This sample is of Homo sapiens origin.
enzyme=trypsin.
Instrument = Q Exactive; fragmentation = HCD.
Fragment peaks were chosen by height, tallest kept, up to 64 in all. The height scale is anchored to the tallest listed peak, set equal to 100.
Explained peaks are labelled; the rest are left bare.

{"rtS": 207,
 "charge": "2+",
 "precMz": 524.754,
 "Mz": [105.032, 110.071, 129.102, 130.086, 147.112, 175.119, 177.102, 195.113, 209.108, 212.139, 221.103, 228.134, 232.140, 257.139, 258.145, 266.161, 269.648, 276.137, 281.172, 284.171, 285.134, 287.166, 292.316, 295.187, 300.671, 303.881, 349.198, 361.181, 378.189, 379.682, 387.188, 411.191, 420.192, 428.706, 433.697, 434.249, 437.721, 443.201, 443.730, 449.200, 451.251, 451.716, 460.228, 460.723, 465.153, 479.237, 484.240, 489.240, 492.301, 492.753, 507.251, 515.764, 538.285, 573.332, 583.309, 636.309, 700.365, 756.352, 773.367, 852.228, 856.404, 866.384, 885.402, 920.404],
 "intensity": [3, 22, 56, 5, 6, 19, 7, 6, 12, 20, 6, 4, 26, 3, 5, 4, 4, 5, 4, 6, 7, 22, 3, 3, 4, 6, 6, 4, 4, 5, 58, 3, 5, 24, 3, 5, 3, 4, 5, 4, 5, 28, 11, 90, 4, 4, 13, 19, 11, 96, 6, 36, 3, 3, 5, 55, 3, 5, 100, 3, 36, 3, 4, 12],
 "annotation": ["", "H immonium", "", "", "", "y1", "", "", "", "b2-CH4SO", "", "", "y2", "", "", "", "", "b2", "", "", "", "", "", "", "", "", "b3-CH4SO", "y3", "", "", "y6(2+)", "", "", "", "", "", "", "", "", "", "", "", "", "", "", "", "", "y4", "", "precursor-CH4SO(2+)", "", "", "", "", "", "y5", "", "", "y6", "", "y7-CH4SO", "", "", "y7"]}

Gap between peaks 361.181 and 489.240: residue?
The gap equals 128.059 and corresponds to glutamine (Q), which has a residue mass of 128.059.

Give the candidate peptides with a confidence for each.
KM[Oxidation]HFQEGR (prob. 99%)

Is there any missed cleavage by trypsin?
Yes, 1: after K1.

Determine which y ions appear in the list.
y1, y2, y3, y4, y5, y6 and y7.

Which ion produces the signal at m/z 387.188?
The peak at m/z 387.188 is y6(2+): the last 6 residues (HFQEGR), charge 2+.

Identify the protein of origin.
Cdc42-interacting protein 4 (TRIP10, Q15642), residues 114 to 121.